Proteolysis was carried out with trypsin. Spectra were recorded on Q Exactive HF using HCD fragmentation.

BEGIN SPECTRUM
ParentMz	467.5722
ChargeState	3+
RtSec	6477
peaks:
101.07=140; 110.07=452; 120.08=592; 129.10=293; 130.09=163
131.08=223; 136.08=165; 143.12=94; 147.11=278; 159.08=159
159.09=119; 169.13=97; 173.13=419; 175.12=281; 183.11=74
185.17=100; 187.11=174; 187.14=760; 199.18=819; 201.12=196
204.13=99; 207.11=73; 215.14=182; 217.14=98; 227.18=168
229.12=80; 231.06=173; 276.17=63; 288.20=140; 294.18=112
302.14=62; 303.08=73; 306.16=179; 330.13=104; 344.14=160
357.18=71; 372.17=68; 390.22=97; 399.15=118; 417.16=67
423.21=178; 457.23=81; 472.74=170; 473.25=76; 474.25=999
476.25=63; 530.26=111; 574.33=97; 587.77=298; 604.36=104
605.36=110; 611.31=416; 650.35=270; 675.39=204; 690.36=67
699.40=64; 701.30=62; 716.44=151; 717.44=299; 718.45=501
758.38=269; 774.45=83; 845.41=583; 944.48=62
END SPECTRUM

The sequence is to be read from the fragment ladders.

The precursor has m/z 467.5722 and charge 3+, which gives a neutral mass of 1399.695 Da.

Reading the y ions from the C-terminus, with water plus a proton (19.018) as the start:
y1 175.12: +156.10 = R
y(n) 474.25: +299.13 = an open gap
y(n) 611.31: +137.06 = H
y(n) 758.38: +147.07 = F
y(n) 845.41: +87.03 = S
y(n) 944.48: +99.07 = V
Last y ion to MH+: 456.22 = an open gap

b series from the N-terminal end, starting value H+ (1.007):
b2 227.18: +226.17 = tentatively L/I + L/I
b4 457.23: +230.05 = tentatively D + D

Together the steps give [gap 226.17][gap 230.05]VSFH[gap 299.13]R, with each open stretch written as its mass.

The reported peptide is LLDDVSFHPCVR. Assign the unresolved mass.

226.17 Da is LL, whose residues add up to 226.168.
230.05 Da is DD, whose residues add up to 230.054.
299.13 Da is PCV, whose residues add up to 299.130.
Peptide mass: 1399.692 Da (calculated).

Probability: 99%
Interpreted peaks: 110.07 imm(H); 120.08 imm(F); 175.12 y1; 187.11 VS internal; 199.18 a2; 201.12 LD-CO internal; 227.18 b2; 229.12 LD internal; 231.06 DD internal; 302.14 DVS internal; 306.16 y5²⁺; 330.13 DDV internal; 344.14 LDD internal; 372.17 SFH internal; 417.16 DDVS internal; 423.21 y7²⁺; 457.23 b4; 472.74 y8²⁺; 474.25 y4; 530.26 y9²⁺; 587.77 y10²⁺; 611.31 y5; 758.38 y6; 845.41 y7; 944.48 y8